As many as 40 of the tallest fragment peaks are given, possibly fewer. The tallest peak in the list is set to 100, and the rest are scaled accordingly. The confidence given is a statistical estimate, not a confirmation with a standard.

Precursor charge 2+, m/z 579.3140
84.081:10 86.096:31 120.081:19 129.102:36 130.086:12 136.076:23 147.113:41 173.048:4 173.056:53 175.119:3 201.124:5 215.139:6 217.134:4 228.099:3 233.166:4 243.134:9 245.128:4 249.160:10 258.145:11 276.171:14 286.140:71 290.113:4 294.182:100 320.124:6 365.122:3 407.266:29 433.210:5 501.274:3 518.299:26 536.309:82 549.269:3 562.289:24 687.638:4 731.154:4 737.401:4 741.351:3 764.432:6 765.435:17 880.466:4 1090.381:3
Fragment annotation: y1 +K = 147.113 | y2 +F = 294.182 | y3 +L = 407.266 | b2 +KE = 258.145 | y1-H2O = 129.102 | y1-NH3 = 130.086 | y2-H2O = 276.171 | imm K-NH3 = 84.081 | imm L/I = 86.096 | imm F = 120.081 | imm Y = 136.076
Matches:
* KESYKN[Deamidated]LFK, probability 98%
Modified residues: deamidation on N6
Chemical formula: C54H84N12O16
Theoretical neutral mass: 1156.6128 Da
Error: +0.5 ppm
Residues the ladder does not order: K1-E2, S3-N6

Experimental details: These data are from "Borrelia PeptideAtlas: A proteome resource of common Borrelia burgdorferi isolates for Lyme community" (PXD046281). Organism of origin: Borreliella burgdorferi. Sample conditions: run type: fraction series; strain: B31-5A4; extract: total proteome, high pH reversed-phase fractionation; fraction: fraction 6.